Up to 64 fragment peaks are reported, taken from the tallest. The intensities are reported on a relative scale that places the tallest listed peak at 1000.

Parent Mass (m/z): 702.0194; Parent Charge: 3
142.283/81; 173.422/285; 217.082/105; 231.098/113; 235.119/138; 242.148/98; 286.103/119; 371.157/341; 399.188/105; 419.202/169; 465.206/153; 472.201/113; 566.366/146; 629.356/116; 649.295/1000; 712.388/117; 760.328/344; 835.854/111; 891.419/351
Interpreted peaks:
m/z 217.082: b2
m/z 231.098: y2
m/z 235.119: int PH
m/z 286.103: b3-H2O
m/z 371.157: int PSAD
m/z 399.188: b4-H2O
m/z 419.202: int PSPH
m/z 465.206: y4
m/z 629.356: b6
m/z 649.295: y6
m/z 712.388: b7-H2O
m/z 760.328: y7-H2O
m/z 891.419: y8
Candidate: SESLLVTPSADILEPSPHPD
Confidence: strong
Intensity explained: 79%; Bond coverage: 6 of 19; Species: Homo sapiens; Measured neutral mass: 2103.036 Da; Stretches of unproven order: S1-E2, S3-V6, T7-I12, L13-E14, P15-S16, P17-H18, P19-D20

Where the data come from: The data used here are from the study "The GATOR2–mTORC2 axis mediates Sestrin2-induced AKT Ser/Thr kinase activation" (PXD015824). The material is from Homo sapiens. The protease here was trypsin. Spectra were recorded on Orbitrap Fusion using HCD fragmentation.